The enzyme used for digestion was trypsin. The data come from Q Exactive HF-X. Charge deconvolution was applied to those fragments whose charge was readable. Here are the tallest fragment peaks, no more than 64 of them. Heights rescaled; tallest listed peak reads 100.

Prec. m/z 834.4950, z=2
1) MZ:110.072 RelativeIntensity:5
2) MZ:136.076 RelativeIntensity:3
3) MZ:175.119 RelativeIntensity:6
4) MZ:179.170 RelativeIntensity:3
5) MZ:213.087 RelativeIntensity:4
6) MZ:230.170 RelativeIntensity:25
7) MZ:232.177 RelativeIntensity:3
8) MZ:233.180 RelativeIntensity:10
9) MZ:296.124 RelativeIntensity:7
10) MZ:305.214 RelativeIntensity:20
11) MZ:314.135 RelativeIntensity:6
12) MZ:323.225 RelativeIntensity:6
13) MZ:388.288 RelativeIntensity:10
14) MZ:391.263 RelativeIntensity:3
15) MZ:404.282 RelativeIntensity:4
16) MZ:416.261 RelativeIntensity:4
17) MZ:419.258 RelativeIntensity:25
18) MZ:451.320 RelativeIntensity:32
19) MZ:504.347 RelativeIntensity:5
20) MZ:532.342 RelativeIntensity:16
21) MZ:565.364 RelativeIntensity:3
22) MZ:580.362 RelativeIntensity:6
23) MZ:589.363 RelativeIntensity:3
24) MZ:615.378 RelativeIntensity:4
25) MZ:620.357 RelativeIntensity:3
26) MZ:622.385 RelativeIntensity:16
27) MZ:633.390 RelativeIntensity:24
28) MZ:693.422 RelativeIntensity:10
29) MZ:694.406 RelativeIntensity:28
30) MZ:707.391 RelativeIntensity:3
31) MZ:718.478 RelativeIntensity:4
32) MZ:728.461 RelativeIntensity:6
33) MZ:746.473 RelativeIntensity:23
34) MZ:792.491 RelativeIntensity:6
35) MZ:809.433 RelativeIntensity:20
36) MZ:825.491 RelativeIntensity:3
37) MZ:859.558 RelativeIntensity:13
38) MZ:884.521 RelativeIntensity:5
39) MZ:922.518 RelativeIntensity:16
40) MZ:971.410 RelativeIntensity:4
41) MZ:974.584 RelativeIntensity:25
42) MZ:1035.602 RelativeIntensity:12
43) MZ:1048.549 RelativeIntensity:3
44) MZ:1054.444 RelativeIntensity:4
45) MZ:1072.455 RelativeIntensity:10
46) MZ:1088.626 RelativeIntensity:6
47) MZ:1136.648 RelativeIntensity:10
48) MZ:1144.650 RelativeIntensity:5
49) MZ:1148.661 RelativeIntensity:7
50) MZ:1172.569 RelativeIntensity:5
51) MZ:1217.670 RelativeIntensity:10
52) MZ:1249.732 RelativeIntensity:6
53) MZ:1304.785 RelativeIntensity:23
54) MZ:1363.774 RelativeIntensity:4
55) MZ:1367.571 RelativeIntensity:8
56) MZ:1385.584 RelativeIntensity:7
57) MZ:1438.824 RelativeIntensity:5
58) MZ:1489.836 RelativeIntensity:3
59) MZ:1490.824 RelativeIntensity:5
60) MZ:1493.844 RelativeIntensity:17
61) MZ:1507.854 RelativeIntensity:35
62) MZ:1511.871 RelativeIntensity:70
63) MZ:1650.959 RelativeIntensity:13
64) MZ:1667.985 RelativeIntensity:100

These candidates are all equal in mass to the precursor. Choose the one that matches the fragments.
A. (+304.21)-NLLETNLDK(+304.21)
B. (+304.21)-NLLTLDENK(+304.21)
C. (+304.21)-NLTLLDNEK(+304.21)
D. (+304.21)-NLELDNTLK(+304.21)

C fits best.

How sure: 99%
Peak assignments:
mz,ion
451.320,y1
580.362,y2
694.406,y3
809.433,y4
922.518,y5
1035.602,y6
1136.648,y7
1249.732,y8
419.258,b1
532.342,b2
633.390,b3
746.473,b4
859.558,b5
974.584,b6
1088.626,b7
1217.670,b8
615.378,b3-H2O
728.461,b4-H2O
391.263,a1
504.347,a2
718.478,a4
825.491,parent-H2O^2
1667.985,parent
305.214,cleaved tag